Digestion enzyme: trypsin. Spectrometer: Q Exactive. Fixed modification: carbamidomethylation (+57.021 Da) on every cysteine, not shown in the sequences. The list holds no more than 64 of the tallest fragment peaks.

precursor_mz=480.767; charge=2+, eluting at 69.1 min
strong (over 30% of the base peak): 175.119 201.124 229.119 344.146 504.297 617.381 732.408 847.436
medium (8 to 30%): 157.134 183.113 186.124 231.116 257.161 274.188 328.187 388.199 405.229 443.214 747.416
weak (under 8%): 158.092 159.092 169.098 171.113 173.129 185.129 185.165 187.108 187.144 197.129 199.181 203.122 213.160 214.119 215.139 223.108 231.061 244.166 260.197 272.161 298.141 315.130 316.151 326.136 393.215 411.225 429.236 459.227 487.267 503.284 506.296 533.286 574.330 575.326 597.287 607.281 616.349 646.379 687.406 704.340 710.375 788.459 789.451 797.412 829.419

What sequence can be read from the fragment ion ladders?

Converting the precursor at m/z 480.767 (2+) to neutral mass gives 959.519 Da.

y series, read from the C-terminus, beginning at water plus a proton (19.018):
y1 175.119: +156.101 = R
y2 274.188: +99.069 = V
y3 405.229: +131.041 = M
y4 504.297: +99.068 = V
y5 617.381: +113.084 = L/I
y6 732.408: +115.027 = D
y7 847.436: +115.028 = D
How far from the last y ion to MH+? 113.09 = L/I

b series, N-terminal residue first, counted from a proton (1.007):
b2 229.119: +228.112 = tentatively D + L/I, or E + V, or M + P, order unknown
b3 344.146: +115.027 = D

Sequence matched: IDDIVMVR (theoretical mass 959.511 Da). These steps cannot tell L from I.

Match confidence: 99%
Ions assigned:
mz,ion
158.092,y1-NH3
175.119,y1
185.165,int IV-CO
201.124,a2
203.122,int VM-CO
213.160,int IV
229.119,b2
231.061,int DD
231.116,int VM
257.161,y2-NH3
274.188,y2
316.151,a3
326.136,b3-H2O
328.187,int DIV
344.146,b3
388.199,y3-NH3
405.229,y3
443.214,int DDIV
459.227,int DIVM
487.267,y4-NH3
504.297,y4
617.381,y5
732.408,y6
829.419,y7-H2O
847.436,y7